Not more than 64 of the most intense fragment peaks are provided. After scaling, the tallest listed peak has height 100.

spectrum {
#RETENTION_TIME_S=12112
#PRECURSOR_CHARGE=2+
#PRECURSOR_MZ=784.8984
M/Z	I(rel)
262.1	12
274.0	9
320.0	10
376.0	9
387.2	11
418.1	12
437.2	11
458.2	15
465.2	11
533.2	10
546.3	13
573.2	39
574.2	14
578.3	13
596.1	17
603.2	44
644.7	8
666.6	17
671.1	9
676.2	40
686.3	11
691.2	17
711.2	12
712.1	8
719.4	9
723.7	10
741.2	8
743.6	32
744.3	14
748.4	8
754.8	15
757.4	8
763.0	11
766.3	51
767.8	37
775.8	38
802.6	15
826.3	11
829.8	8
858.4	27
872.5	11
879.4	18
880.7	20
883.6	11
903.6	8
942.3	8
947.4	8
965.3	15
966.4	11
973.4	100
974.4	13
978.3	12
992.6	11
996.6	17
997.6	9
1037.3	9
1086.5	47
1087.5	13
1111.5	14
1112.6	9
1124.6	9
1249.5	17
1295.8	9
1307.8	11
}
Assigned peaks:
y2: 274.0
b3: 320.0
y3: 387.2
y4: 458.2
y5: 573.2
y5 iso1: 574.2
b5-H2O: 578.3
b5: 596.1
y12²⁺: 676.2
y6: 686.3
b6: 711.2
precursor-H2O²⁺: 775.8
b7: 826.3
y8: 858.4
y9: 973.4
y9 iso1: 974.4
b9-H2O: 978.3
y10: 1086.5
y10 iso1: 1087.5
b10: 1111.5
b10 iso1: 1112.6
y11: 1249.5
Ranking: {"AFTYIDDGIDALVR": "99%"}
Theoretical neutral mass: 1567.7882 Da
Error: -3.8 ppm
Explained intensity: 45%
Bonds covered: 11 of 13
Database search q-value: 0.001
Observed mass: 1567.782 Da

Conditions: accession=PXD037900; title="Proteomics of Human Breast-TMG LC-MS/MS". Recorded for this sample: organism: Homo sapiens; material: decellularized breast tissue extracellular matrix; method: nanoLC-MS/MS, LTQ-Orbitrap Elite. Digest: trypsin. Fragmented by CID. Low-resolution MS/MS; allow 0.5 m/z on fragment masses.